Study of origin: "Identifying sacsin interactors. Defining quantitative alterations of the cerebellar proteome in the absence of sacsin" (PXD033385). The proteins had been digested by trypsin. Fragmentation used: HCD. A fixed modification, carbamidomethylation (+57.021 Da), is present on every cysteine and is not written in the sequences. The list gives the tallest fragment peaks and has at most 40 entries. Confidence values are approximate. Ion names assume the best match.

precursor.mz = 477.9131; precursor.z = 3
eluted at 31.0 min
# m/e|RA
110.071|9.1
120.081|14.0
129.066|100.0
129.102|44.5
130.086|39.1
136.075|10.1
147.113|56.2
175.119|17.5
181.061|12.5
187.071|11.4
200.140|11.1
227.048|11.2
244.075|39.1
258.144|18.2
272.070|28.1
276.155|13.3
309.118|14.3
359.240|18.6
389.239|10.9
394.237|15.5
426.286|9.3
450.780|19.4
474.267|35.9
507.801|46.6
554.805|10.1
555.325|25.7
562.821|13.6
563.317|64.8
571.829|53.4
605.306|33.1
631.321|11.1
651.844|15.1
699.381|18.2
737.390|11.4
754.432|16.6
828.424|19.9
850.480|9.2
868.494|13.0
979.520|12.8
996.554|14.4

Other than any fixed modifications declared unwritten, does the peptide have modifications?
No modification to report.

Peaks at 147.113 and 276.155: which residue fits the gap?
Gap: 129.042 | Match: glutamate (E) | Residue mass: 129.043

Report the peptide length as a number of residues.
The peptide is 11 residues long.

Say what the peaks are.
129.10	y1-H2O
130.09	y1-NH3
147.11	y1
258.14	y2-H2O
272.07	b2-H2O
276.16	y2
389.24	y3
394.24	y6(2+)
450.78	y7(2+)
507.80	y8(2+)
562.82	y9-H2O(2+)
563.32	y9-NH3(2+)
571.83	y9(2+)
651.84	y10(2+)

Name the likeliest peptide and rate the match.
ECQNLRLELEK
Confidence in the match: 0.99

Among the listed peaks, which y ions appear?
y1, y2, y3, y6, y7, y8, y9 and y10.

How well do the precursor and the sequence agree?
The m/z calculates to 477.9135, so the error is -0.9 ppm.

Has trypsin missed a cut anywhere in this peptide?
Yes, 1; the enzyme did not cut after R6.